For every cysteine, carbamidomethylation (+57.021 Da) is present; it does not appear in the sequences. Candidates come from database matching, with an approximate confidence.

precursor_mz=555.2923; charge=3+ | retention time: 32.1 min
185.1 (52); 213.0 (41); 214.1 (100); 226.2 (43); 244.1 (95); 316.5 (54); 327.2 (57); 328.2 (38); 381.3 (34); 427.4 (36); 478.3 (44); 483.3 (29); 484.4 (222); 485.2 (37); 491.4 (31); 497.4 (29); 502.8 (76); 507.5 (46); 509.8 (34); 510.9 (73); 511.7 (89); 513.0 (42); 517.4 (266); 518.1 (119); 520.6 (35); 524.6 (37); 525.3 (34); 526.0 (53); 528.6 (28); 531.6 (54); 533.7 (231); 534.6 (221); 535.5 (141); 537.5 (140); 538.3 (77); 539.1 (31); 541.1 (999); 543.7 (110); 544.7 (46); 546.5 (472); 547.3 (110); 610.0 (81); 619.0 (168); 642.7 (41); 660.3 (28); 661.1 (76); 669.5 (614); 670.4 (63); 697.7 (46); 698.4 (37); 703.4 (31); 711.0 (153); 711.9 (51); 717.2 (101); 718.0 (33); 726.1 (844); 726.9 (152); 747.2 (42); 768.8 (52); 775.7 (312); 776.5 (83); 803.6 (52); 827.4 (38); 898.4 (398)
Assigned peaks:
244.1,y2 +PK
381.3,y3 +H
518.1,y4 +H
619.0,y11++
669.5,y12++ +T
726.1,y13++ +L
484.4,y13+++
775.7,y14++ +V
214.1,b2 +(carb)-AV
327.2,b3 +L
711.0,b13++
610.0,y11-H2O++
517.4,b10++ or y14+++
Top candidate: (carb)-AVLTHPAQGDLHHPK - favoured

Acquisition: The origin of the sample is Bacillus subtilis subsp. subtilis str. 168. The sample: strain: 168 trp+; material: cells; extract: Lys-C digest; method: LTQ Orbitrap Elite, CID. Fragmentation type: CID. Fragment tolerance: 0.5 m/z.